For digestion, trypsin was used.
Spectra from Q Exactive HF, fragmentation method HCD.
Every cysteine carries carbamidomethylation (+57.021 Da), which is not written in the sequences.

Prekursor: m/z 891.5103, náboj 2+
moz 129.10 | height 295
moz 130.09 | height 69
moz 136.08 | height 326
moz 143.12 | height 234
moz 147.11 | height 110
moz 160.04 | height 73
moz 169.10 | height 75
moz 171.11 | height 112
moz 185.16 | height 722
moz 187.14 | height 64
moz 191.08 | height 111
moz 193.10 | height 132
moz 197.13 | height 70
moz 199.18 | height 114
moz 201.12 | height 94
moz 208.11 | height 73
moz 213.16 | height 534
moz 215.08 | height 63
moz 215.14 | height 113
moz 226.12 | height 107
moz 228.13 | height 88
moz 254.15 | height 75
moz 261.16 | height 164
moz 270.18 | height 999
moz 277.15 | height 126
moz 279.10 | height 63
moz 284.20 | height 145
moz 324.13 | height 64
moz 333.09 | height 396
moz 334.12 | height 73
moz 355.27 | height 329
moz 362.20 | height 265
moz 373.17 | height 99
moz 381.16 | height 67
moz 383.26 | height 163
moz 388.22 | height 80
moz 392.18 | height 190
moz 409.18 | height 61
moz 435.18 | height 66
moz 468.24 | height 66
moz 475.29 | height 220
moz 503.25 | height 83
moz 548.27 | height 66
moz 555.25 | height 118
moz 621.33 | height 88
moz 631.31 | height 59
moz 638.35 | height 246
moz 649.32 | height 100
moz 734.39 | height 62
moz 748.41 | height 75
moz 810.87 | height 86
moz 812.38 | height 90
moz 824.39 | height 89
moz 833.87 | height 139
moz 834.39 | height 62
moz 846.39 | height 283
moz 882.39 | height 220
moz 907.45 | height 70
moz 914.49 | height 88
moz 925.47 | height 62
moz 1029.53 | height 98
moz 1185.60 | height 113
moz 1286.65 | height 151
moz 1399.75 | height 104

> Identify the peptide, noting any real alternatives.
LVGIITGVDYLYLTNK (firm)

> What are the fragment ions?
147.11 → y1 +K
261.16 → y2 +N
362.20 → y3 +T
475.29 → y4 +L
638.35 → y5 +Y
914.49 → y7 +YL
1029.53 → y8 +D
1185.60 → y10 +GV
1286.65 → y11 +T
1399.75 → y12 +I
213.16 → b2 +LV
270.18 → b3 +G
383.26 → b4 +I
129.10 → y1-H2O
130.09 → y1-NH3
621.33 → y5-NH3
748.41 → y13-NH3^2+
185.16 → a2
355.27 → a4
143.12 → GI-CO internal
171.11 → GI internal
187.14 → IT-CO internal
197.13 → IT-H2O internal
215.14 → IT internal
277.15 → YL internal
279.10 → DY internal
284.20 → GII internal
373.17 → TGVD internal
392.18 → DYL internal
555.25 → DYLY internal
136.08 → immonium Y

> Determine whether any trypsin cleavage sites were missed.
No missed sites.

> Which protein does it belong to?
Inosine-5'-monophosphate dehydrogenase (PF3D7_0920800, Q8I2U5), residues 141 to 156.